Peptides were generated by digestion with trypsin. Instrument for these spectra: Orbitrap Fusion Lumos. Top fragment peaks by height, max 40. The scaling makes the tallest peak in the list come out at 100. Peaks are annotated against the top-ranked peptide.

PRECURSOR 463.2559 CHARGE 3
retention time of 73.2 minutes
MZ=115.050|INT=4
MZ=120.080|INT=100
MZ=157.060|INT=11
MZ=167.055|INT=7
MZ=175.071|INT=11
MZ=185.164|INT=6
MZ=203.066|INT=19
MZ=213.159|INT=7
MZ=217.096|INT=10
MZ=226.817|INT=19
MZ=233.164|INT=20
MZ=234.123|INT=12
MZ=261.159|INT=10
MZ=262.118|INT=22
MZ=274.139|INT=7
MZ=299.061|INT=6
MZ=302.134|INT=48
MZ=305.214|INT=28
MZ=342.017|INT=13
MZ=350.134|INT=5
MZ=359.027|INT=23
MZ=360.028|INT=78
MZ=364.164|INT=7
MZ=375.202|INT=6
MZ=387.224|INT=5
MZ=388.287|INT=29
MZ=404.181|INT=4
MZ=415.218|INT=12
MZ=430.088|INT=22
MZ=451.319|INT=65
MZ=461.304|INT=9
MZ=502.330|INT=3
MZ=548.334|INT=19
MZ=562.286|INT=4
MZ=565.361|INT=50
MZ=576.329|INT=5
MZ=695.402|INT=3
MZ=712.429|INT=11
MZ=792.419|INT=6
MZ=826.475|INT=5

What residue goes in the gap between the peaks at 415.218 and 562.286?
The step is 147.068; phenylalanine (F) has residue mass 147.068 and matches it.

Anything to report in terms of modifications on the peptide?
Yes, report a TMTpro tag on K9.

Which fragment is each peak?
Imm-F: 120.080
a2: 175.071
internal VL-CO: 185.164
b2: 203.066
internal VL: 213.159
internal LF-CO: 233.164
internal FN-CO: 234.123
internal LF: 261.159
internal FN: 262.118
a3: 274.139
b3: 302.134
whole tag: 305.214
internal LFN: 375.202
a4: 387.224
b4: 415.218
y1: 451.319
y2-NH3: 548.334
b5: 562.286
y2: 565.361
y3-NH3: 695.402
y3: 712.429
y4: 826.475

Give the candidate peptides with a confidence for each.
SDVLFNFNK(+304.21)
How sure: 0.99